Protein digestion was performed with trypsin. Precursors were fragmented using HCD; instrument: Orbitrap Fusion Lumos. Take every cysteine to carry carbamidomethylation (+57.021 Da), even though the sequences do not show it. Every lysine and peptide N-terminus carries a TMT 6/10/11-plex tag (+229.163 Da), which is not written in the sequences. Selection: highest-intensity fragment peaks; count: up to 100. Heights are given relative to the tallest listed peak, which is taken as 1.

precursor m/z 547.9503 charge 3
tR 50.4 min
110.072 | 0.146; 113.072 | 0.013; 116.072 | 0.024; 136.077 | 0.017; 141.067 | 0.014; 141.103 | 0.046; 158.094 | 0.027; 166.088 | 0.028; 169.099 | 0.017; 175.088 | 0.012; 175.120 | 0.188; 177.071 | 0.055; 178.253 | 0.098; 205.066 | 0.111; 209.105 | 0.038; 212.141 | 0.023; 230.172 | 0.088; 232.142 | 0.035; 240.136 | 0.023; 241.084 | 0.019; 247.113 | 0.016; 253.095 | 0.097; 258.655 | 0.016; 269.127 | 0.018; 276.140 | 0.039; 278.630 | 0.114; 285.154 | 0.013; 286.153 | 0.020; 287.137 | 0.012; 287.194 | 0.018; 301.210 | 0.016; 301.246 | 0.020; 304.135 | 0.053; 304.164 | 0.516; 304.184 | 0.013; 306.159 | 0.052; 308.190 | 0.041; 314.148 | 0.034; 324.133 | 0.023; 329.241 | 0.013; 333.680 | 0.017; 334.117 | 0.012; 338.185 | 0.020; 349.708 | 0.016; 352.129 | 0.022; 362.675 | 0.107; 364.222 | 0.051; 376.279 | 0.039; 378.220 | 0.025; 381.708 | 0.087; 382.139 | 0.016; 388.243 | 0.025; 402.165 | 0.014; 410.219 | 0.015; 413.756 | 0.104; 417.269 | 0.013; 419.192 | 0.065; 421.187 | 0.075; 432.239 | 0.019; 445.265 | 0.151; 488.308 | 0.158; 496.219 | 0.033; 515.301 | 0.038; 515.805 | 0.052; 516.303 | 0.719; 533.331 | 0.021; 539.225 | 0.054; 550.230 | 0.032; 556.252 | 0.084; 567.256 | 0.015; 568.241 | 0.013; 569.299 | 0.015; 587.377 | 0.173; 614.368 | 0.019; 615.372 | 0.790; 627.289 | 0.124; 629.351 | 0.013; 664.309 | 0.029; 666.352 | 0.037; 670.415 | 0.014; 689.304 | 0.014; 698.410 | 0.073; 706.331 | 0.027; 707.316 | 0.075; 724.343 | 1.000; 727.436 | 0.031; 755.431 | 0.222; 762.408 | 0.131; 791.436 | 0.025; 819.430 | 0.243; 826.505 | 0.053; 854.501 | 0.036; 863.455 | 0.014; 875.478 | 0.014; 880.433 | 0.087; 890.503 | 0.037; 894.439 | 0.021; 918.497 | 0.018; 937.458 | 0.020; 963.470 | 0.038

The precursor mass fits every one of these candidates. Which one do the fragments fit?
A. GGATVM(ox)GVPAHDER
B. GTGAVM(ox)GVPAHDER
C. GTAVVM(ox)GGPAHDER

Candidate B.

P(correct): 0.99
Labelled peaks: 175.120 -> y1 +R | 304.164 -> y2 +E | 419.192 -> y3 +D | 556.252 -> y4 +H | 278.630 -> y4(2+) | 627.289 -> y5 +A | 314.148 -> y5(2+) | 724.343 -> y6 +P | 362.675 -> y6(2+) | 880.433 -> y8 +GV | 287.194 -> b1 +G | 388.243 -> b2 +T | 445.265 -> b3 +G | 516.303 -> b4 +A | 615.372 -> b5 +V | 762.408 -> b6 +M(ox) | 819.430 -> b7 +G | 918.497 -> b8 +V | 158.094 -> y1-NH3 | 286.153 -> y2-H2O | 287.137 -> y2-NH3 | 402.165 -> y3-NH3 | 539.225 -> y4-NH3 | 706.331 -> y6-H2O | 707.316 -> y6-NH3 | 963.470 -> y9-CH4SO | 698.410 -> b6-CH4SO | 755.431 -> b7-CH4SO | 854.501 -> b8-CH4SO | 417.269 -> a3 | 488.308 -> a4 | 587.377 -> a5 | 791.436 -> a7 | 890.503 -> a8 | 141.103 -> internal-PA-CO | 169.099 -> internal-PA | 177.071 -> internal-M(ox)G-CO | 205.066 -> internal-M(ox)G | 209.105 -> internal-AH | 247.113 -> internal-VM(ox) | 253.095 -> internal-HD | 304.135 -> internal-VM(ox)G | 306.159 -> internal-PAH | 324.133 -> internal-AHD | 382.139 -> internal-HDE | 421.187 -> internal-PAHD | 550.230 -> internal-PAHDE | 110.072 -> immonium H | 230.172 -> cleaved tag